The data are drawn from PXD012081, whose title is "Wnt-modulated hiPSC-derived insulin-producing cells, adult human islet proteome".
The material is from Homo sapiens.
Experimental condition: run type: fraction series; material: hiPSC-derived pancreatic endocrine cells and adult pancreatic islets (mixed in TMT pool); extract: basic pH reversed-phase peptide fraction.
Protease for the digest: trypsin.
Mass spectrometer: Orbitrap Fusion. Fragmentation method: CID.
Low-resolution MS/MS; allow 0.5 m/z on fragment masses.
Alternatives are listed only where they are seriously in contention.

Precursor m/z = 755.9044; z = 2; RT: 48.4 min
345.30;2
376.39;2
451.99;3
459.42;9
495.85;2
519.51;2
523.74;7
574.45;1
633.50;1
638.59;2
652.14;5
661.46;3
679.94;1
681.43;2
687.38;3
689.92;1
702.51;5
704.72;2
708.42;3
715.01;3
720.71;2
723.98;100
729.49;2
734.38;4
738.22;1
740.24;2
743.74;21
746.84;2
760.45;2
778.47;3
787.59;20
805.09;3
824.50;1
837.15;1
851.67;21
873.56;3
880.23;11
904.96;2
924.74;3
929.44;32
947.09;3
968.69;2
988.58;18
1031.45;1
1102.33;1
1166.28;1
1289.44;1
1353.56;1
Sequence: (tmt)-DAGGMVIDM(ox)K(tmt)
Match confidence: 90%
Modified residues: a TMT 6/10/11-plex tag on the N-terminus, oxidation on M9 and a TMT 6/10/11-plex tag on K10
Monoisotopic mass: 1509.7937 Da
Matched intensity: 10%
Bonds covered: 6 of 9
Protein match: Nuclear pore complex protein Nup214 (NUP214, P35658)
Organism: Homo sapiens
Ions assigned: [(345.30, "b1"), (376.39, "y1"), (661.46, "b5"), (734.38, "y4-NH3"), (760.45, "b6"), (873.56, "b7"), (988.58, "b8")]